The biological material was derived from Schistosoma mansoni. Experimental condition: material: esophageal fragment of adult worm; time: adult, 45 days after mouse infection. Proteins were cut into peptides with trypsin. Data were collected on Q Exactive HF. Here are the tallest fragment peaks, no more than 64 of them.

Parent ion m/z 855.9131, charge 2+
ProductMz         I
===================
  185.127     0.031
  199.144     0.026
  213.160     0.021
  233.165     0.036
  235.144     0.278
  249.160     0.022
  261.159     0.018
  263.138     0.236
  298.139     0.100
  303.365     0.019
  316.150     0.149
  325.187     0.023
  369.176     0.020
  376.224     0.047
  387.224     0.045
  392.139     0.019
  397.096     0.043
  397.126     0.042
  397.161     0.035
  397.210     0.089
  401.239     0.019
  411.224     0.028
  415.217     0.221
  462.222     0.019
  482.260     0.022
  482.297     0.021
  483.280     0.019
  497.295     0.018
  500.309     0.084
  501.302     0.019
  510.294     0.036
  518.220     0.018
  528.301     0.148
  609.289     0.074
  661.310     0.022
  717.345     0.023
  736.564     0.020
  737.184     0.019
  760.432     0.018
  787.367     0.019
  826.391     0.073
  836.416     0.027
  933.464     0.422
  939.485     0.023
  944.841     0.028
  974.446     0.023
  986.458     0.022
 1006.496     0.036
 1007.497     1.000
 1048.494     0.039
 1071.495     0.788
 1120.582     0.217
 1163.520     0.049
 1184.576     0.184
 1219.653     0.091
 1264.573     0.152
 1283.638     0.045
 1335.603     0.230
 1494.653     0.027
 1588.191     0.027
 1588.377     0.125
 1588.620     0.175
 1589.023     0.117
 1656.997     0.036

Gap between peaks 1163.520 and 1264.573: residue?
The separation is 101.053, consistent with threonine (T) at residue mass 101.048.

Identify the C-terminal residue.
Lysine, written K.

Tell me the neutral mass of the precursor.
1709.812 Da, where the mass equals 2 times (m/z − 1.00728).

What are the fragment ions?
235.144 (a2); 263.138 (b2); 325.187 (internal-PNI); 376.224 (b3); 462.222 (y4); 609.289 (y5); 836.416 (y7); 933.464 (y8); 1048.494 (y9); 1163.520 (y10); 1264.573 (y11); 1335.603 (y12)

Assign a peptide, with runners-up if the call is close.
VYIATDDPNIFDEAK
Match confidence: near certain